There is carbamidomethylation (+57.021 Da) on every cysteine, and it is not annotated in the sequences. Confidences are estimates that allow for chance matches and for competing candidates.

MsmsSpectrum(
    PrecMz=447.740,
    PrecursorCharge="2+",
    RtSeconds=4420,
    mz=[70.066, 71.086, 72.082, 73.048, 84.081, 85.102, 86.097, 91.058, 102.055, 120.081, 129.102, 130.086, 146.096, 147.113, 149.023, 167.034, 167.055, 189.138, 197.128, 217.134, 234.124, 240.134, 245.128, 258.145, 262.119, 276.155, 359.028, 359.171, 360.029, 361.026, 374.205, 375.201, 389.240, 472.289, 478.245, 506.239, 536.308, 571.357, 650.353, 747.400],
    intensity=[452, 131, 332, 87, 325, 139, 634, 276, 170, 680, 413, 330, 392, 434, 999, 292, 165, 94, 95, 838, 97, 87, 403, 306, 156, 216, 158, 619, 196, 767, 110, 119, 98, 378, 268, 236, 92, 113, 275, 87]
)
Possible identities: not identified

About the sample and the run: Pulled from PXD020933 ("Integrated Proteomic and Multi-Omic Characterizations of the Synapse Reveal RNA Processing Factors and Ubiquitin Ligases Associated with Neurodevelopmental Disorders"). Species listed for the study: Homo sapiens and Mus musculus. Conditions of this sample: strain: hiPSC-derived induced neurons; material: induced neurons; time: 3 weeks; extract: postsynaptic density fraction. Peptides were produced with trypsin as the protease. Mass spectrometer: Q Exactive. Fragmentation method: HCD.